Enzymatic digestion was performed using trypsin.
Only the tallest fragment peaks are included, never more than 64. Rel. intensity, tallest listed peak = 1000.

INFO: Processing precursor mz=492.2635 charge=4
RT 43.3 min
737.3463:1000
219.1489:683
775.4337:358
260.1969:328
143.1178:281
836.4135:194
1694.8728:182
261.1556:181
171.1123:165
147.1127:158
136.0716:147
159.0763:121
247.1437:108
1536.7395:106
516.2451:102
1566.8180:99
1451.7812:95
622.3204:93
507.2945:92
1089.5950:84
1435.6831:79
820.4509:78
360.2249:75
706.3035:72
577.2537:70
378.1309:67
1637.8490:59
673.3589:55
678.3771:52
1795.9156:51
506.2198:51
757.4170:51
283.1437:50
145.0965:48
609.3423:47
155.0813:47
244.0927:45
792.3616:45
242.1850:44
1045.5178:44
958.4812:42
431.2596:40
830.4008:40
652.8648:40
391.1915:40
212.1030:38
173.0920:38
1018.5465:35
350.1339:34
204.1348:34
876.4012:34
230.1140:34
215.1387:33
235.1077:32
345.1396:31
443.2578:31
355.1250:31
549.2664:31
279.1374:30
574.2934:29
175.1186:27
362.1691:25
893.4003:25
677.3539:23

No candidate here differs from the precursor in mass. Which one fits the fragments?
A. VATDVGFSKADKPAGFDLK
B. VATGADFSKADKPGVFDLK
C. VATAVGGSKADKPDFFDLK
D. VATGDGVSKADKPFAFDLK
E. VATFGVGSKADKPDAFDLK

VATGADFSKADKPGVFDLK (B). Count the b and y ions that match: 5 for A, 14 for B, 5 for C, 6 for D and 5 for E.

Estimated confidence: very high
Peak annotations: a2 = 143.12, y1 = 147.11, b2 = 171.11, internal-ATG-H2O = 212.10, internal-ATG = 230.11, y2-H2O = 242.19, internal-GAD = 244.09, y2 = 260.20, internal-TGAD = 345.14, internal-DFS = 350.13, internal-VFD = 362.17, y8-H2O++ = 443.26, internal-PGVFD = 516.25, y11++ = 609.34, y12++ = 652.86, y6 = 678.38, y7-H2O = 757.42, y7 = 775.43, y9 = 1018.55, y10 = 1089.60, y13 = 1451.78, y14 = 1566.82, y15 = 1637.85, y16 = 1694.87, y17 = 1795.92
Likely also present: AVLESVGIEADSER/3 at m/z 492.25, with y1 = 175.12, y3 = 391.19, y4 = 506.22, y5 = 577.25, y6 = 706.30, y8 = 876.40